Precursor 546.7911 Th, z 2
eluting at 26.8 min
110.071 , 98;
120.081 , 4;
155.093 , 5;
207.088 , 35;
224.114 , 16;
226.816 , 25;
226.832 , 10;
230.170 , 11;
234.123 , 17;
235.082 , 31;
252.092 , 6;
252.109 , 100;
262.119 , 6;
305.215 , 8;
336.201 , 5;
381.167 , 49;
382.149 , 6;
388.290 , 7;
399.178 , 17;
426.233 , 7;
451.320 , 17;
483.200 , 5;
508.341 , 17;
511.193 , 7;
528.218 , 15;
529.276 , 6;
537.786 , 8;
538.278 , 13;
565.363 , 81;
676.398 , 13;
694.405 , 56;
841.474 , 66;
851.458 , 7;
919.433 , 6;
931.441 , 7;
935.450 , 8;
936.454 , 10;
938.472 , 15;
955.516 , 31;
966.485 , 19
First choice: HNFEGGK(+304.21) - secure, 99%
Molecular formula: C42[13C]7H74N12[15N]2O14 | Calculated mass: 1091.5684 Da | Mass error: -0.7 ppm | Explained intensity: 78% | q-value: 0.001 | Precursor neutral mass: 1091.568 Da
Peak annotations: y1 (451.320) | y2 (508.341) | y3 (565.363) | y4 (694.405) | y5 (841.474) | y6 (955.516) | b2 (252.109) | b3 (399.178) | b4 (528.218) | y4-H2O (676.398) | b2-NH3 (235.082) | b3-H2O (381.167) | b3-NH3 (382.149) | b4-NH3 (511.193) | a2 (224.114) | prec-H2O^2 (537.786) | prec-NH3^2 (538.278) | internal-NF-CO (234.123) | internal-NF (262.119) | imm. H (110.071) | imm. F (120.081) | tag ion (305.215)

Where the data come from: Protease used: trypsin. Measurements were performed with Orbitrap Fusion Lumos as the instrument.